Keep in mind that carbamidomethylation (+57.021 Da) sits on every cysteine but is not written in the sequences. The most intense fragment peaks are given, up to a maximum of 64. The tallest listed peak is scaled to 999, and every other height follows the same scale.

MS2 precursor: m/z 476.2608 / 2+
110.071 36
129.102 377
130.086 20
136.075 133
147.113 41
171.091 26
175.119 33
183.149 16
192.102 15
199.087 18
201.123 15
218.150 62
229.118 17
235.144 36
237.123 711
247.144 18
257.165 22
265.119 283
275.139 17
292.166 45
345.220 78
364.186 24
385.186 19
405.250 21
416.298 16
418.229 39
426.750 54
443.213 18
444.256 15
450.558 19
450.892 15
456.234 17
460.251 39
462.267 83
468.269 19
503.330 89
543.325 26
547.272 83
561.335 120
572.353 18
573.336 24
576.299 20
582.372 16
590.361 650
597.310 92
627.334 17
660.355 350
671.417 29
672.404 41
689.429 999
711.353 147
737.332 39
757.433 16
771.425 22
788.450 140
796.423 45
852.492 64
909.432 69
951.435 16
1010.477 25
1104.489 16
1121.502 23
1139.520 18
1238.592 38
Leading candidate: YKIEAEAK
Confidence: firm
Mass error: -0.3 ppm
Matched intensity: 24%
Precursor neutral mass: 950.507 Da
Stretches of unproven order: A5-E6
Fragment assignments: y1-H2O 129.102, y6 660.355, y7 788.450, Y immonium 136.075, y5 547.272, y2 218.150, b2 292.166, y1 147.113, y4 418.229, y7-NH3 771.425, b3 405.250, y1-NH3 130.086, b2-NH3 275.139, y2-NH3 201.123

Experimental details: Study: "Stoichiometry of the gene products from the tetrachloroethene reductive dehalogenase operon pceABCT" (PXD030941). The digestion used trypsin. Run on Orbitrap Exploris 480.